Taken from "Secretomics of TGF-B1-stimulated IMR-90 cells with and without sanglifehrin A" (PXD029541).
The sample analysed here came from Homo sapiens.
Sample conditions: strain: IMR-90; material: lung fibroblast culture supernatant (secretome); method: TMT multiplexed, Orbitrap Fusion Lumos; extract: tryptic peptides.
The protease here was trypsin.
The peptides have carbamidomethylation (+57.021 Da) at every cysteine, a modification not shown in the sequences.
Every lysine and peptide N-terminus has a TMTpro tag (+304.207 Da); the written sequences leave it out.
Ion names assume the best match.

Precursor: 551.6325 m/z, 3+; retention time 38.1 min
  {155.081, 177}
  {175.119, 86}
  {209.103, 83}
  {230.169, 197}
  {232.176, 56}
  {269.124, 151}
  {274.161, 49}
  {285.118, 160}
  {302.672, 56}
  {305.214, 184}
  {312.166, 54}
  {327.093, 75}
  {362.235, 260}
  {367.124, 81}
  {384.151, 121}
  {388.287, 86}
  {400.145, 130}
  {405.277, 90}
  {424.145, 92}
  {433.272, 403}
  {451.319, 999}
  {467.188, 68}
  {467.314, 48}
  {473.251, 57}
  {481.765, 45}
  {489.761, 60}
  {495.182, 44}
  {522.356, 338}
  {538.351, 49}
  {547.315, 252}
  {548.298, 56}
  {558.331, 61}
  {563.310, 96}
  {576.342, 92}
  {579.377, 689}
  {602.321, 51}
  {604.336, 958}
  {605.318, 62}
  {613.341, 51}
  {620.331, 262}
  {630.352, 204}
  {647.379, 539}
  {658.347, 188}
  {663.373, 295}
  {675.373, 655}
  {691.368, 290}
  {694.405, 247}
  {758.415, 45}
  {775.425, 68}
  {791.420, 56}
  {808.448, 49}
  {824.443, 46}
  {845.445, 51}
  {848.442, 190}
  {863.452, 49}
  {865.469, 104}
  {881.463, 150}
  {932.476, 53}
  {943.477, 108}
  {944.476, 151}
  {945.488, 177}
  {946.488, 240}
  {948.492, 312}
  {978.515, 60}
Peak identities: 285.12: internal P(ox)GN, 305.21: tag ion, 362.24: b1, 400.15: internal P(ox)GND, 405.28: a2, 433.27: b2, 451.32: y1, 489.76: y7^2+, 522.36: y2, 547.32: b3, 576.34: a4, 579.38: y3, 604.34: b4, 647.38: a5, 658.35: b5-17, 675.37: b5, 694.41: y4, 791.42: y5-17, 808.45: y5, 845.45: b7, 848.44: y6-17, 865.47: y6, 978.52: y7
Call: GANGAP(ox)GNDGAK, leaning